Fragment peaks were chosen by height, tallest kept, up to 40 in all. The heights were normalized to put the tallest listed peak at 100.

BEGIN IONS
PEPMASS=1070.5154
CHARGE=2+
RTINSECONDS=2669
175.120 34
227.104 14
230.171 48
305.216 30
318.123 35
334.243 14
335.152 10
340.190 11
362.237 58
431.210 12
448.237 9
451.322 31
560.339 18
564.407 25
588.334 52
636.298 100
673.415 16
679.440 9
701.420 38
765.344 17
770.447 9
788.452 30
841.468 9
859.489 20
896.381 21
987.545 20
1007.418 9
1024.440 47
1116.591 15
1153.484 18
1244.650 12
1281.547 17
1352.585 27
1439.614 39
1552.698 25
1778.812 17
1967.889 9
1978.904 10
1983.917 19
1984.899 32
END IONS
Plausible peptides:
#1 (tmtpro)-GPELSAQEQMEGMLC(cam)R [firm]
Formula: C81[13C]7H147N23[15N]2O30S3; Bond coverage: 13 of 15; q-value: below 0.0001; Source protein: Spectrin beta chain (Sptbn2, Q68FG2); Location: 2212-2227; Organism: Mus musculus; Residues the ladder does not order: P2-E3, G12-M13
Assignments: y1 = 175.120; y2 = 335.152; y3 = 448.237; y5 = 636.298; y6 = 765.344; y7 = 896.381; y8 = 1024.440; y9 = 1153.484; y10 = 1281.547; y11 = 1352.585; y12 = 1439.614; y13 = 1552.698; y15 = 1778.812; b1 = 362.237; b3 = 588.334; b4 = 701.420; b5 = 788.452; b6 = 859.489; b7 = 987.545; b8 = 1116.591; b9 = 1244.650; y2-NH3 = 318.123; y3-NH3 = 431.210; y8-NH3 = 1007.418; b5-H2O = 770.447; a1 = 334.243; a3 = 560.339; internal PE = 227.104; internal PEL = 340.190; intact tag = 305.216

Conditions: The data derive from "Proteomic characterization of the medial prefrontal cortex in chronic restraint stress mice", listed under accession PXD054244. Species sampled: Mus musculus. The sample: material: medial prefrontal cortex. Proteolysis: trypsin. Acquisition was done on Orbitrap Fusion Lumos.